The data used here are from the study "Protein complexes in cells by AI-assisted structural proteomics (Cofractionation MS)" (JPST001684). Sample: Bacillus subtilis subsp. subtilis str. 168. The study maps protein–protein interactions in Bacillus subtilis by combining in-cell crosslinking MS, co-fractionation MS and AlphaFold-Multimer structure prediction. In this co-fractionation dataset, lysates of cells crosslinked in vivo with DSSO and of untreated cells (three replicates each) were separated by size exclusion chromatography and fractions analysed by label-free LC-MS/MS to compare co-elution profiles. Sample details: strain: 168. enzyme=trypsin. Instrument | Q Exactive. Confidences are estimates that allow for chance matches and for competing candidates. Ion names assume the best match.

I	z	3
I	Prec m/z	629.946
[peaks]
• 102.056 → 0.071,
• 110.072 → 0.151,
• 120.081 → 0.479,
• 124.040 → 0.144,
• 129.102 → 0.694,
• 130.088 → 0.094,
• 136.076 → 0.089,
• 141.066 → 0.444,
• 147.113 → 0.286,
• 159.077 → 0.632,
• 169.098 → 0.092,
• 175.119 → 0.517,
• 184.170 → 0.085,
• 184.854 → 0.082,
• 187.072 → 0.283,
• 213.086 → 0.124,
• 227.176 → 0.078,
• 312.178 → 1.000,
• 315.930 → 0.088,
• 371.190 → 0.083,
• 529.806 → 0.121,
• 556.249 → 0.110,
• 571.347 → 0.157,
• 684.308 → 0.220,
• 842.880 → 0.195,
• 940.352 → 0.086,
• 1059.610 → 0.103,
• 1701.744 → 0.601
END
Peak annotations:
102.056,imm(E)
110.072,imm(H)
120.081,imm(F)
159.077,a2
175.119,y1
187.072,b2
312.178,y2
556.249,y4
684.308,y5
Candidate sequences:
#1 GEGNGDRIEEFQEDHR (confidence 90%)
Modifications: none; Bonds covered: 5 of 15; From protein: Uncharacterized protein YhfF (yhfF, O07604); Protein positions: 90-105; Protein's organism: Bacillus subtilis; Residues whose order the peaks leave open: G1-E2, G3-F11, E13-D14